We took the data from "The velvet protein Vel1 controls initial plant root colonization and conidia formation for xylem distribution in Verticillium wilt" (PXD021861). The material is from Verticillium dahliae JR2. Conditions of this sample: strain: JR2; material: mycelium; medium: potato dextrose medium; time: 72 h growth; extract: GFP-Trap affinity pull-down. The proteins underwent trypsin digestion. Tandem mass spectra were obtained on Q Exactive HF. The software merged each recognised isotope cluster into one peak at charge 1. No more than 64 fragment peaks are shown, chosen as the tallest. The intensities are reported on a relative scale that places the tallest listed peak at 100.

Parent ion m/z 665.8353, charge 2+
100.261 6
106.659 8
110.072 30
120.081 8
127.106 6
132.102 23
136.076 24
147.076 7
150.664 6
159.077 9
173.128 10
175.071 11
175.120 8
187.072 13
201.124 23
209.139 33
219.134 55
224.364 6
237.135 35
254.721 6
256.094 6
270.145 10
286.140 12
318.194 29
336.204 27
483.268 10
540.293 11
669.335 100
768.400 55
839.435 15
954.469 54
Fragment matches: 132.102 [y1 +L], 219.134 [y2 +S], 237.135 [b2 +HV], 336.204 [b3 +V], 483.268 [b4 +F], 540.293 [b5 +G], 669.335 [b6 +E], 768.400 [b7 +V], 839.435 [b8 +A], 954.469 [b9 +D], 201.124 [y2-H2O], 318.194 [b3-H2O], 209.139 [a2], 147.076 [internal SS-CO], 159.077 [internal AS], 175.071 [internal SS], 187.072 [internal GE], 286.140 [internal GEV], 110.072 [imm H], 120.081 [imm F]
Putative peptide: HVVFGEVADASSL (confidence 0.99)
Modified residues: none; Chemical formula: C59H91N15O20; Monoisotopic mass: 1329.6565 Da; Mass error: -0.3 ppm; Bonds covered: 10 of 12; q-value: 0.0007; Protein's organism: Verticillium dahliae; Neutral mass: 1329.656 Da; Cleavage: one end was not made by the enzyme